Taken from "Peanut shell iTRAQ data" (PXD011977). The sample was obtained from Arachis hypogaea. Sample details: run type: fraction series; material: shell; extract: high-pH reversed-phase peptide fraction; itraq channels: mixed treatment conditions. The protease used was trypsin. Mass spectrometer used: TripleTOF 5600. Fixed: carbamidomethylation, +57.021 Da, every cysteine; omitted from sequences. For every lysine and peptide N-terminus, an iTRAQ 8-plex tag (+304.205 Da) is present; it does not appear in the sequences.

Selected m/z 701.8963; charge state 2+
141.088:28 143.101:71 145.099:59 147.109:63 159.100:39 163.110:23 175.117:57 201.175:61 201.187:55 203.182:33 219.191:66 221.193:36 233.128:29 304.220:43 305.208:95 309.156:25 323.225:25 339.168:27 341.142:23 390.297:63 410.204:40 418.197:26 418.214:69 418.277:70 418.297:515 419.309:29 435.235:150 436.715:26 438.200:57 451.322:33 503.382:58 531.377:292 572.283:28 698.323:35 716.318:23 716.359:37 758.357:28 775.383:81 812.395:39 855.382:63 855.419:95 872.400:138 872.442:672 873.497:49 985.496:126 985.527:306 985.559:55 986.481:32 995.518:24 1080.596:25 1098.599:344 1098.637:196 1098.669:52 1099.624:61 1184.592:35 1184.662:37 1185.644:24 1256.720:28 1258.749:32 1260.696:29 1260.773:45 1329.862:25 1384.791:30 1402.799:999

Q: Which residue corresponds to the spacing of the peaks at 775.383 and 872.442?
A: A residue mass of 97.053, that of proline (P), matches the observed gap of 97.059.

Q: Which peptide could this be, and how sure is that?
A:
- IIPPNEPYR (near certain)

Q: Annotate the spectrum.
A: precursor (1402.799), y7 (872.442), b1 (418.297), b2 (531.377), y3 (435.235), y8 (985.496), y6 (775.383), y3-17 (418.214), a1 (390.297), a2 (503.382), y1 (175.117), int PPNE (438.200), y6-17 (758.357), y7(2+) (436.715), int PPN (309.156), int PNE (341.142)

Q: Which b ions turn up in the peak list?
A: b1 and b2.

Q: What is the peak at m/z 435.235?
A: The signal at m/z 435.235 corresponds to y3, namely the last 3 residues (PYR), charge 1+.

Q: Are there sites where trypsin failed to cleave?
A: No, none.